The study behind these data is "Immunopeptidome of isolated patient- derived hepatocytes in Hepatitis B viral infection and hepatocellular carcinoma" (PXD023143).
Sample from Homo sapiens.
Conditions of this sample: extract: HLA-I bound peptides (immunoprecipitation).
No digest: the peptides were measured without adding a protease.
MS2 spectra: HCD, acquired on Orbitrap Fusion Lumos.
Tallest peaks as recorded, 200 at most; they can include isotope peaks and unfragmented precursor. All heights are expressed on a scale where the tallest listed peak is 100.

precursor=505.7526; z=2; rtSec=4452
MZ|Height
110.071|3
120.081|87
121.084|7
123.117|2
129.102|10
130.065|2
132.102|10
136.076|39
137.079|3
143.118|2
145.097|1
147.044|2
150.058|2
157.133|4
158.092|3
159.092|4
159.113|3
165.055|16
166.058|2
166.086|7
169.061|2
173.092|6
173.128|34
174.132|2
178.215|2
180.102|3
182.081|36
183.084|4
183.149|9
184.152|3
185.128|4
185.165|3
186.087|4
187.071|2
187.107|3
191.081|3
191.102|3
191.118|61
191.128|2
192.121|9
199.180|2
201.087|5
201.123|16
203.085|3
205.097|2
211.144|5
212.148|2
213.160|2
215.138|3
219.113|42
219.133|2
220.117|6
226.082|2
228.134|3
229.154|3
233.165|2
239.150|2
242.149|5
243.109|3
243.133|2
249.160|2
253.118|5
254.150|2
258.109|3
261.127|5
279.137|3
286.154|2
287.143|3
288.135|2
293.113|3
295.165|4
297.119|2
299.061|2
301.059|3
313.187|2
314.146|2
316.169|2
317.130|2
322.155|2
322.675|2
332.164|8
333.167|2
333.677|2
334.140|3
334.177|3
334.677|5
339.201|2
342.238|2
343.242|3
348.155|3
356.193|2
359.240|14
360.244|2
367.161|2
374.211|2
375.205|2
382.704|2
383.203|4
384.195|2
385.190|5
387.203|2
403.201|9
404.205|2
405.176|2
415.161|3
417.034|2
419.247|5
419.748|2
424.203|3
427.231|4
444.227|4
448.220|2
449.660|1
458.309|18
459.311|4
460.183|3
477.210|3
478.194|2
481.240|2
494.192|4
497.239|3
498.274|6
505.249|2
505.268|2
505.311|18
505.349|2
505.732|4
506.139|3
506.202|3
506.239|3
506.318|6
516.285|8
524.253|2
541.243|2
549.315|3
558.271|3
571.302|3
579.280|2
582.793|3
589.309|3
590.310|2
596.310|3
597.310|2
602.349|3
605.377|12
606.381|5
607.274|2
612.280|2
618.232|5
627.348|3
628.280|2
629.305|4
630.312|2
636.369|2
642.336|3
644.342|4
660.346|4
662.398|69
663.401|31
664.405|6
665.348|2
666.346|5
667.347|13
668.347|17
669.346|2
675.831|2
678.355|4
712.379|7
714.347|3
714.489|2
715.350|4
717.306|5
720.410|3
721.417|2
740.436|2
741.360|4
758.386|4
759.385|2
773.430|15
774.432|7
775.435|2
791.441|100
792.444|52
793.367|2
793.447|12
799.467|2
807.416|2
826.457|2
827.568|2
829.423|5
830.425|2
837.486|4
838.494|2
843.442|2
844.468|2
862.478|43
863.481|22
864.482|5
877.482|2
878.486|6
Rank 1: SLMALQNAY, firm
Modifications: none | Formula: C44H71N11O14S | Precursor mass error: +0.4 ppm | Matched intensity: 16% | Bond coverage: 7 of 8 | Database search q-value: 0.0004 | Protein match: Fatty acid synthase (FASN, P49327) | Protein positions: 164-172 | Order not shown by the fragments: S1-L2
Labelled peaks:
- 136.076: Y immonium
- 182.081: y_1
- 173.128: a_2
- 201.123: b_2
- 403.201: b_4
- 332.164: b_3
- 516.285: b_5
- 498.274: b_5-H2O
- 253.118: y_2
- 829.423: b_8
- 385.190: b_4-H2O
- 758.386: b_7
- 741.360: b_7-NH3
- 644.342: b_6
- 183.084: y_1 isotope
- 477.210: y_4-H2O
- 137.079: Y immonium isotope
- 497.239: precursor-NH3++
- 478.194: y_4-NH3
- 174.132: a_2 isotope
- 367.161: y_3
- 375.205: a_4
- 333.167: b_3 isotope
- 830.425: b_8 isotope
- 404.205: b_4 isotope
- 759.385: b_7 isotope
Apparently also in the isolation window: FAEGFVRAL, 2+, precursor 505.28. Ions: y_1 132.102, b_2 219.113, b_3 348.155, y_3 359.240, b_4 405.176, y_4 458.309, y_5 605.377, y_6 662.398, y_7 791.441, b_7 807.416, y_8 862.478